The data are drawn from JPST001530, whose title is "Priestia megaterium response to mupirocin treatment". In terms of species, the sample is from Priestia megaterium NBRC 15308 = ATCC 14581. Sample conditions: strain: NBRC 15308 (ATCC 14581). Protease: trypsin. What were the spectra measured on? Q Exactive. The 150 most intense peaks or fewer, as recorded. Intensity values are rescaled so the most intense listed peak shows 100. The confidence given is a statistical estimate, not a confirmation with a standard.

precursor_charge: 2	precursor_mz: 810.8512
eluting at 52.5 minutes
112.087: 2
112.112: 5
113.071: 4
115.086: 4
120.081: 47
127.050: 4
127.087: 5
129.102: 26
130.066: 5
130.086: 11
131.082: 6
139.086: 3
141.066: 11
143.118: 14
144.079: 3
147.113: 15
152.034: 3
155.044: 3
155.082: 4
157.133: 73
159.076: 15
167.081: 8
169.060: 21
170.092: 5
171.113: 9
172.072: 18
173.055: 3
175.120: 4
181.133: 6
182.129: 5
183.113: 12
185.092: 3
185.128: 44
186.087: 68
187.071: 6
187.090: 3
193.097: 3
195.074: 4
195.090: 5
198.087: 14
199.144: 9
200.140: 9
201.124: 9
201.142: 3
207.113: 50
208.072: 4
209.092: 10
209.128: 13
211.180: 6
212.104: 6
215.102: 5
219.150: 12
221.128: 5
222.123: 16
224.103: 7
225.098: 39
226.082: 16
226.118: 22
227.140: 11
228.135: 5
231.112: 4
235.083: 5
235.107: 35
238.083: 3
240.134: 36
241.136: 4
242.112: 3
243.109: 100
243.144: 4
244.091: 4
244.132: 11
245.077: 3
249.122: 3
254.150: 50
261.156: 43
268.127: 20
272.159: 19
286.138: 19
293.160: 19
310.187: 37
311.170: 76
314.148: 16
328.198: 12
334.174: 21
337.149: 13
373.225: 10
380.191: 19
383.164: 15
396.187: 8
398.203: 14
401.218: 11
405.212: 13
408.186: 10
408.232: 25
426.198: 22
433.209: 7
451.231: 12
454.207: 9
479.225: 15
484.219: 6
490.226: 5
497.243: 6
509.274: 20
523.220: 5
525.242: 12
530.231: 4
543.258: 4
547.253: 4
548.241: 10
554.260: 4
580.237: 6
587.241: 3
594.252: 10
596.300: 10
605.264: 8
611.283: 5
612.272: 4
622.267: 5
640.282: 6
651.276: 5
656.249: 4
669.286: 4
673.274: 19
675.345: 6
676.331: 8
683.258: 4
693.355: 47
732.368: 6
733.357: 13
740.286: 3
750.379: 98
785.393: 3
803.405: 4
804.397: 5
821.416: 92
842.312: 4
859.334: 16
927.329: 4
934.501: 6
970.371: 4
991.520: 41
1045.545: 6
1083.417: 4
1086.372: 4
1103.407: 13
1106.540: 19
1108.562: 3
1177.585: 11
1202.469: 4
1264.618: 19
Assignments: 120.081: imm. F; 157.133: a2; 159.076: y2-H2O; 185.128: b2; 254.150: b3-H2O; 272.159: b3; 314.148: y3; 401.218: b4-H2O; 656.249: y7-NH3; 673.274: y7; 842.312: y9-NH3; 859.334: y9; 970.371: y10-H2O; 1086.372: y11-NH3; 1103.407: y11; 1202.469: y12
Peptide call: AISFVDEGEGGMNHGT
Estimated confidence: high
PTMs: none
Elemental formula: C67H101N19O26S
Calculated mass: 1619.6886 Da
Mass error: -0.5 ppm
Explained intensity: 16%
Backbone bonds with an ion: 7 of 15
Measured neutral mass: 1619.688 Da
Order taken from the database: A1-I2, D6-E7, G8-E9, G10-N13, H14-T16
Probably mixed in: ANGLSADGIAGPSTFNK (2+), giving 147.113: y1; 186.087: b2; 243.109: b3; 261.156: y2; 509.274: y4; 596.300: y5; 693.355: y6; 750.379: y7; 821.416: y8; 934.501: y9; 991.520: y10; 1177.585: y12; 1264.618: y13